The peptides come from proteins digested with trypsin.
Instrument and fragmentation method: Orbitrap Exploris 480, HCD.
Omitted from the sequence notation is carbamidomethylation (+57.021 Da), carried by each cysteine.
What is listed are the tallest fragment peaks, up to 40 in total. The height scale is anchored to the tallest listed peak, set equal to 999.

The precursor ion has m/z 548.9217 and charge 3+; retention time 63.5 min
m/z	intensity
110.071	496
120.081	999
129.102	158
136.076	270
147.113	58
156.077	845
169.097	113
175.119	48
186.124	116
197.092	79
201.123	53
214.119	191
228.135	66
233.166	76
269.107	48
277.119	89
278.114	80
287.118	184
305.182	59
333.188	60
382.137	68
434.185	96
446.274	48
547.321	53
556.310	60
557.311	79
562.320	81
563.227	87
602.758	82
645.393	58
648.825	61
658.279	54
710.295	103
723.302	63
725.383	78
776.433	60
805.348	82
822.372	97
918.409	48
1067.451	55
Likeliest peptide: VNVQHEDIFEFMH
How sure: 0.99
Modified residues: none
Elemental formula: C74H105N19O22S
Share of listed intensity explained: 70%
Cleavages seen: 9 of 12
Neutral mass: 1643.743 Da
Specificity: one end was not made by the enzyme
Peak annotations: 156.077: y1 | 287.118: y2 | 434.185: y3 | 563.227: y4 | 710.295: y5 | 1067.451: y8 | 602.758: y9^2 | 214.119: b2 | 822.372: b7 | 269.107: y2-18 | 658.279: y10-17^2 | 197.092: b2-17 | 805.348: b7-17 | 186.124: a2 | 228.135: int. VQ | 277.119: int. FE | 382.137: int. HED | 110.071: immonium H | 120.081: immonium F